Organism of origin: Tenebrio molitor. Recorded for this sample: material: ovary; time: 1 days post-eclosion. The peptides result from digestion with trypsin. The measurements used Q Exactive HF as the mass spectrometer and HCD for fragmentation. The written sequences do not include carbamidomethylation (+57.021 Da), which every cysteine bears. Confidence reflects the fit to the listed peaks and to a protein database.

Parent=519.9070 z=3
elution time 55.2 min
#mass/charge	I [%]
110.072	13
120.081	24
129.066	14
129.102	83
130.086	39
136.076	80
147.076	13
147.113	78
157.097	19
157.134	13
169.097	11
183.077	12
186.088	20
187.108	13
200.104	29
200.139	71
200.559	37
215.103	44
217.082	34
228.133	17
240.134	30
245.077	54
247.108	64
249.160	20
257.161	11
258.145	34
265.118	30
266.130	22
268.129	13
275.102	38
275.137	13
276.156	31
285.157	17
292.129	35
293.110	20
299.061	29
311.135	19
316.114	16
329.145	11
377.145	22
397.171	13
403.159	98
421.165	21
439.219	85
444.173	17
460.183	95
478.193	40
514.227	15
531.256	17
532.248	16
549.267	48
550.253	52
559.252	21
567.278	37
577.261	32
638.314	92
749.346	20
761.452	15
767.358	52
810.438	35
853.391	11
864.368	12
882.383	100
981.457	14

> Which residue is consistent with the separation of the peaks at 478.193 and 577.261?
Peak-to-peak difference 99.068; matches valine (V), residue mass 99.068.

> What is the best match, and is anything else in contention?
#1 EYQGVVDEAQYEK (prob. 99%)

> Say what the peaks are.
y7 882.383
b3-H2O 403.159
b4-H2O 460.183
y5 638.314
y3 439.219
y1-H2O 129.102
immonium Y 136.076
y1 147.113
internal-DE 245.077
y4-NH3 550.253
y6 767.358
y4-H2O 549.267
internal-VD 215.103
b4 478.193
y1-NH3 130.086
b2-H2O 275.102
y4 567.278
internal-YQ 292.129
internal-DE-CO 217.082
y2-H2O 258.145
b5 577.261
y2 276.156
a2 265.118
internal-AQ 200.104
b5-H2O 559.252
b2 293.110
internal-QG 186.088
y6-H2O 749.346
internal-GV 157.097
internal-EAQ-H2O 311.135
internal-DEAQ 444.173
internal-QGV 285.157
y9-NH3++ 532.248
internal-DEA 316.114
precursor-NH3+++ 514.227
y8 981.457
y4-H2O++ 275.137
internal-VD-CO 187.108
y7-H2O 864.368
internal-EAQ 329.145

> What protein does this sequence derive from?
56 kDa early-staged encapsulation-inducing protein (enp-2, Q9Y1W6), residues 119 to 131; the same sequence is also encoded elsewhere (other genes: 1).